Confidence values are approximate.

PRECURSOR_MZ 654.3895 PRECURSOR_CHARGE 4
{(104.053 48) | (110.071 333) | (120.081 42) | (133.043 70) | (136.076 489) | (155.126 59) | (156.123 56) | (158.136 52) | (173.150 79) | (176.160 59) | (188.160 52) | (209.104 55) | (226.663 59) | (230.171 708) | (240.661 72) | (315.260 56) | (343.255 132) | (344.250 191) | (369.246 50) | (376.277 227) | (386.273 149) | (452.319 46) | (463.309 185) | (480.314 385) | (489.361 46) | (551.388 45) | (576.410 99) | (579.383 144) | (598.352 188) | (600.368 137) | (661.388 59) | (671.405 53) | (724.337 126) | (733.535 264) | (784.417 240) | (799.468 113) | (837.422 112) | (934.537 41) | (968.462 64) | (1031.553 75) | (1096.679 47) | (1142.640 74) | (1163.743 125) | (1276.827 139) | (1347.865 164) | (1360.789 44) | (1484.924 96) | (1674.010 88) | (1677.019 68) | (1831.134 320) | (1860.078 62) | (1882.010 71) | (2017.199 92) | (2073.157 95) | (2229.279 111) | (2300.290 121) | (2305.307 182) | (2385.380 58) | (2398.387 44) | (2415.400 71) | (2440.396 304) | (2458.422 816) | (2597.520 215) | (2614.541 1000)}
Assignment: [TMT6plex]-RPDADLK[TMT6plex]TYFTDK[TMT6plex]K[TMT6plex] [near certain, 99%]
Modifications: a TMT 6/10/11-plex tag on the N-terminus, a TMT 6/10/11-plex tag on K7, a TMT 6/10/11-plex tag on K13 and a TMT 6/10/11-plex tag on K14
Molecular formula: C108[13C]16H200N24[15N]4O32
Monoisotopic mass: 2613.5302 Da
Precursor error: -0.5 ppm
Bonds covered: 7 of 13
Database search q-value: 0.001
Protein match: Calnexin (CANX, P27824)
Location: 221-234
Taxon: Homo sapiens
Observed mass: 2613.529 Da
Peak labels:
{(104.053 48) (unassigned) | (110.071 333) (unassigned) | (120.081 42) (Imm-F) | (133.043 70) (unassigned) | (136.076 489) (Imm-Y) | (155.126 59) (unassigned) | (156.123 56) (unassigned) | (158.136 52) (unassigned) | (173.150 79) (unassigned) | (176.160 59) (unassigned) | (188.160 52) (unassigned) | (209.104 55) (unassigned) | (226.663 59) (unassigned) | (230.171 708) (whole tag) | (240.661 72) (unassigned) | (315.260 56) (unassigned) | (343.255 132) (unassigned) | (344.250 191) (unassigned) | (369.246 50) (unassigned) | (376.277 227) (y1) | (386.273 149) (b1) | (452.319 46) (unassigned) | (463.309 185) (unassigned) | (480.314 385) (unassigned) | (489.361 46) (unassigned) | (551.388 45) (unassigned) | (576.410 99) (unassigned) | (579.383 144) (unassigned) | (598.352 188) (b3) | (600.368 137) (unassigned) | (661.388 59) (unassigned) | (671.405 53) (unassigned) | (724.337 126) (unassigned) | (733.535 264) (y2) | (784.417 240) (b5) | (799.468 113) (unassigned) | (837.422 112) (unassigned) | (934.537 41) (unassigned) | (968.462 64) (unassigned) | (1031.553 75) (unassigned) | (1096.679 47) (y5) | (1142.640 74) (unassigned) | (1163.743 125) (unassigned) | (1276.827 139) (unassigned) | (1347.865 164) (unassigned) | (1360.789 44) (y7) | (1484.924 96) (unassigned) | (1674.010 88) (unassigned) | (1677.019 68) (unassigned) | (1831.134 320) (y9) | (1860.078 62) (unassigned) | (1882.010 71) (b12) | (2017.199 92) (y11) | (2073.157 95) (unassigned) | (2229.279 111) (y13) | (2300.290 121) (unassigned) | (2305.307 182) (unassigned) | (2385.380 58) (unassigned) | (2398.387 44) (unassigned) | (2415.400 71) (unassigned) | (2440.396 304) (unassigned) | (2458.422 816) (unassigned) | (2597.520 215) (unassigned) | (2614.541 1000) (prec)}

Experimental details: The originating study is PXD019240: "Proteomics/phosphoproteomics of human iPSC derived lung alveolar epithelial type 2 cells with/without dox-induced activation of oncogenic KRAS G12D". Organism(s): Homo sapiens. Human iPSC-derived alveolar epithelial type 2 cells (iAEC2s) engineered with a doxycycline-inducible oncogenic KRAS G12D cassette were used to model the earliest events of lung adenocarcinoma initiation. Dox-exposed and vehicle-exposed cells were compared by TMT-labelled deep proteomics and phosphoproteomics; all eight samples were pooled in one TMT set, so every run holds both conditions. The digestion used trypsin. Instrument used: Q Exactive HF-X. Peaks come from MaxQuant's processed lists, in which most multiply charged fragments are given as 1+.